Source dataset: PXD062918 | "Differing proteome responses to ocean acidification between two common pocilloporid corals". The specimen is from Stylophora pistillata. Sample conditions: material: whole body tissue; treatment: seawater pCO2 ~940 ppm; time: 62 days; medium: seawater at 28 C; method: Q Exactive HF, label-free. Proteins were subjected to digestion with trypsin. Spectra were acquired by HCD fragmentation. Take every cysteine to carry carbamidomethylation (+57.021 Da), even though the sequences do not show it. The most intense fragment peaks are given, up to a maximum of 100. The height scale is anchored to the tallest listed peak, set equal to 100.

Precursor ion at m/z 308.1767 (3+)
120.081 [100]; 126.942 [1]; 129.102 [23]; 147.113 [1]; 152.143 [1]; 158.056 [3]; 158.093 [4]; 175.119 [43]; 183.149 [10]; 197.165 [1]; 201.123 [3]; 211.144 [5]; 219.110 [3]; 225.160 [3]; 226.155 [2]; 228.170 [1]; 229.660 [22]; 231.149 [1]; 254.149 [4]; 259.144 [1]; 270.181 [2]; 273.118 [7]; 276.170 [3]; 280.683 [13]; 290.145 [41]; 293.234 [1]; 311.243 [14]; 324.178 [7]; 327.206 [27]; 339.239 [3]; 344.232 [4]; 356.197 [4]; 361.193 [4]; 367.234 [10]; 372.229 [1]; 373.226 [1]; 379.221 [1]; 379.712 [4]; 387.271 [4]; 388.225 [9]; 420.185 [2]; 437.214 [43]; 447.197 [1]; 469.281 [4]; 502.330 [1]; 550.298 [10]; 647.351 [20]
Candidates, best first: {"FKPLFDR": "99%"}
Mass error: +1.1 ppm
Explained intensity: 69%
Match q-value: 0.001
Protein's organism: Stylophora pistillata
Precursor neutral mass: 921.508 Da
Assignments: 120.08 is immonium F | 158.09 is y1-NH3 | 175.12 is y1 | 183.15 is int(PL-CO) | 211.14 is int(PL) | 219.11 is y3 2+ | 226.16 is int(KP) | 259.14 is b2-NH3 | 273.12 is y2-NH3 | 276.17 is b2 | 290.15 is y2 | 324.18 is y5 2+ | 339.24 is int(KPL) | 356.20 is b3-NH3 | 373.23 is b3 | 379.22 is y6-H2O 2+ | 379.71 is y6-NH3 2+ | 388.23 is y6 2+ | 420.19 is y3-NH3 | 437.21 is y3 | 469.28 is b4-NH3 | 550.30 is y4 | 647.35 is y5